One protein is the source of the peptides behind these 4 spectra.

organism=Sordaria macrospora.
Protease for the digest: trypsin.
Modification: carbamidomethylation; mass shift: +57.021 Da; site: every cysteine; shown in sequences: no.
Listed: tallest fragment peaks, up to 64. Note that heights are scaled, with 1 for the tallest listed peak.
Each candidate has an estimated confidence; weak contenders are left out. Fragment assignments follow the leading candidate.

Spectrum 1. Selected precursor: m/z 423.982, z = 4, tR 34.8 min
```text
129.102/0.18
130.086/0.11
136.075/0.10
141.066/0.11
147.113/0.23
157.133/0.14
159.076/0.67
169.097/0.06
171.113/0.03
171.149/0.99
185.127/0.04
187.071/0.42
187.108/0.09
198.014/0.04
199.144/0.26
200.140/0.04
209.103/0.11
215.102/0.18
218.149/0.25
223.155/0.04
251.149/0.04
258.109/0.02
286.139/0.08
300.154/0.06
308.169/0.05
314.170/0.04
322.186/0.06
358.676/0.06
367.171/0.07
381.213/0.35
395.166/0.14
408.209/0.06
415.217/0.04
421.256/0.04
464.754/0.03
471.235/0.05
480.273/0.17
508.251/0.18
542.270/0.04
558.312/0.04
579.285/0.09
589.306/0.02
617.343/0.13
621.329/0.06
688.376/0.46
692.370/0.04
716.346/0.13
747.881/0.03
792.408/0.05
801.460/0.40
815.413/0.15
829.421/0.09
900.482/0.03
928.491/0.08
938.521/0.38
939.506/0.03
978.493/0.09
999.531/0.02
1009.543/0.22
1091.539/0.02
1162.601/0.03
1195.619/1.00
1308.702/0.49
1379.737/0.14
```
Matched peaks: y(1) at 147.113; y(2) at 218.149; y(3) at 381.213; y(5) at 617.343; y(6) at 688.376; y(7) at 801.460; y(8) at 938.521; y(11) at 1195.619; y(12) at 1308.702; y(13) at 1379.737; y(14)(2+) at 747.881; b(2) at 199.144; b(3) at 314.170; y(1)-H2O at 129.102; y(1)-NH3 at 130.086; y(2)-H2O at 200.140; y(11)-H2O(2+) at 589.306; a(2) at 171.149; int. AL-CO at 157.133; int. DA-CO at 159.076; int. LG at 171.113; int. AL at 185.127; int. DA at 187.071; int. VD-CO at 187.108; int. AH at 209.103; int. VD at 215.102; int. HI-CO at 223.155; int. HI at 251.149; int. GEA at 258.109; int. VDA at 286.139; int. DAL at 300.154; int. AHV at 308.169; int. AHI at 322.186; int. GEAH at 395.166; int. IAHV at 421.256; int. AHVY at 471.235; immonium Y at 136.075
Hits:
  VVDALGEAHIAHVYAK: near certain, 99%

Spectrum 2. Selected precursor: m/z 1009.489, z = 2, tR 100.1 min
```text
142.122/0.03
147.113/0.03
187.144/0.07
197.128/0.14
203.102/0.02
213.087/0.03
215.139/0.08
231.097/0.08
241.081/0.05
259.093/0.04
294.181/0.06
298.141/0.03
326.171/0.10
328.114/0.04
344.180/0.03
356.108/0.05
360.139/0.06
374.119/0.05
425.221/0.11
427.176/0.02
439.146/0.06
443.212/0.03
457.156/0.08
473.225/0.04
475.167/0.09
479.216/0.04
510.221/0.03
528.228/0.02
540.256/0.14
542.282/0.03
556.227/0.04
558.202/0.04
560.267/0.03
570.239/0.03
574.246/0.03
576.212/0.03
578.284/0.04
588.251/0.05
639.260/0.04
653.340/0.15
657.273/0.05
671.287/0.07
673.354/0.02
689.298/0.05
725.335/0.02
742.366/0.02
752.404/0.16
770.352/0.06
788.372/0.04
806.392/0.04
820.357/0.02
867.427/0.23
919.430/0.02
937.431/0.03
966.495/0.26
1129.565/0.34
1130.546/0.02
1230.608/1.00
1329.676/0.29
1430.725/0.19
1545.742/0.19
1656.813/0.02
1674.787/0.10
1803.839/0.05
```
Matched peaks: y(1) at 147.113; y(2) at 294.181; y(3) at 425.221; y(6) at 752.404; y(7) at 867.427; y(8) at 966.495; y(9) at 1129.565; y(10) at 1230.608; y(11) at 1329.676; y(12) at 1430.725; y(13) at 1545.742; y(14) at 1674.787; y(15) at 1803.839; b(2) at 215.139; b(3) at 344.180; b(4) at 473.225; b(5) at 588.251; b(6) at 689.298; b(7) at 788.372; b(2)-H2O at 197.128; b(3)-H2O at 326.171; b(5)-H2O at 570.239; b(6)-H2O at 671.287; b(7)-H2O at 770.352; a(2) at 187.144; int. TE-CO at 203.102; int. TE-H2O at 213.087; int. TE at 231.097; int. EE-H2O at 241.081; int. EE at 259.093; int. EED-H2O at 356.108; int. TEE at 360.139; int. EED at 374.119; int. DVLD at 443.212; int. TEED at 475.167; int. TYVD at 479.216
Hits:
  LTEEDTVTYVDVLDMFK: near certain, 99%

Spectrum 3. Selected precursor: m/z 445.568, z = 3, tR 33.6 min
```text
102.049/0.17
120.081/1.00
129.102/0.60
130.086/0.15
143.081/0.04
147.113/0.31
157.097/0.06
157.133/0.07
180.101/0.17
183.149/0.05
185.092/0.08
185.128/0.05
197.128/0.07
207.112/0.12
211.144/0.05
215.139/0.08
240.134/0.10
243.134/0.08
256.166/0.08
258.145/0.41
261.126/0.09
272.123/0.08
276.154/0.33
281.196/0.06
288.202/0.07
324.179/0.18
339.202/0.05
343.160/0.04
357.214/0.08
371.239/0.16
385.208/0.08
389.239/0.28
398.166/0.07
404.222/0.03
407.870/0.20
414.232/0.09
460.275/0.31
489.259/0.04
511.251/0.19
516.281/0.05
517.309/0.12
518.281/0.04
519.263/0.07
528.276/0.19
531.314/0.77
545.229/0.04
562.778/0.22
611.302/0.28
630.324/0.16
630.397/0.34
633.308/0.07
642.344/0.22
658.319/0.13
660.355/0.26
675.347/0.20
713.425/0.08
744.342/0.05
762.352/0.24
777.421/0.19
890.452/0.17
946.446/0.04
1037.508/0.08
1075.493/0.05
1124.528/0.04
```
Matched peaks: y(1) at 147.113; y(2) at 276.154; y(3) at 389.239; y(4) at 518.281; y(5) at 633.308; y(6) at 762.352; y(7) at 890.452; y(8) at 1037.508; y(8)(2+) at 519.263; y(9) at 1124.528; y(9)(2+) at 562.778; y(10)(2+) at 611.302; y(10)(3+) at 407.870; b(2) at 211.144; b(8) at 946.446; y(1)-H2O at 129.102; y(1)-NH3 at 130.086; y(2)-H2O at 258.145; y(6)-H2O at 744.342; a(2) at 183.149; immonium F at 120.081
Hits:
  LPSFKEDELEK: near certain, 99%

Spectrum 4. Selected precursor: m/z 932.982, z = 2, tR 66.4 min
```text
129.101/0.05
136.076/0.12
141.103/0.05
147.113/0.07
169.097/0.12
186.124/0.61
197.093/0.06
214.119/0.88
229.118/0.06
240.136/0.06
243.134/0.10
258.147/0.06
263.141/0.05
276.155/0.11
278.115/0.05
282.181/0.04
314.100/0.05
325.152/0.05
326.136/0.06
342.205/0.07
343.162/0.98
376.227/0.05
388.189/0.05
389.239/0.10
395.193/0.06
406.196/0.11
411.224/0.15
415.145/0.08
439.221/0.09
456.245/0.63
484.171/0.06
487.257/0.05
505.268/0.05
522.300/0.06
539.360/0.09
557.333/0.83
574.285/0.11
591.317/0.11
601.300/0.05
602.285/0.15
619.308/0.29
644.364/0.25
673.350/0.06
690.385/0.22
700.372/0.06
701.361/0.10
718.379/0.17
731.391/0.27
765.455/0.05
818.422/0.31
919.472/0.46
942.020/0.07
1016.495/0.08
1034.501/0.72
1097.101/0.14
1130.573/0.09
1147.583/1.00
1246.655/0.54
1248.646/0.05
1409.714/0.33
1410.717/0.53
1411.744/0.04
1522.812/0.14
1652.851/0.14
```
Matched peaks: y(1) at 147.113; y(2) at 276.155; y(3) at 389.239; y(5) at 557.333; y(6) at 644.364; y(7) at 731.391; y(8) at 818.422; y(9) at 919.472; y(10) at 1034.501; y(11) at 1147.583; y(12) at 1246.655; y(13) at 1409.714; y(14) at 1522.812; b(2) at 214.119; b(3) at 343.162; b(4) at 456.245; b(5) at 619.308; b(6) at 718.379; y(1)-H2O at 129.101; y(2)-H2O at 258.147; y(10)-H2O at 1016.495; y(11)-NH3 at 1130.573; b(2)-NH3 at 197.093; b(3)-H2O at 325.152; b(3)-NH3 at 326.136; b(4)-NH3 at 439.221; b(5)-H2O at 601.300; b(5)-NH3 at 602.285; b(6)-H2O at 700.372; a(2) at 186.124; a(5) at 591.317; a(6) at 690.385; int. PA-CO at 141.103; int. PA at 169.097; int. VE at 229.118; int. EL at 243.134; int. YV at 263.141; int. PAL at 282.181; int. VEL at 342.205; int. ELY-H2O at 388.189; int. ELY at 406.196; int. PALE at 411.224; int. VELY at 505.268; immonium Y at 136.076; y(13) 13C at 1410.717
Hits:
  NVELYVLDTSSSPALEK: near certain, 99%

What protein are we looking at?
assimilatory sulfite reductase (NADPH) (SMACR_00661, A0A8S8ZWQ2).

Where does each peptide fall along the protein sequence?
VVDALGEAHIAHVYAK (196-211), LPSFKEDELEK (491-501), NVELYVLDTSSSPALEK (515-531), LTEEDTVTYVDVLDMFK (777-793).

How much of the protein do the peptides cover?
Covered residues: 61/1030 (6%).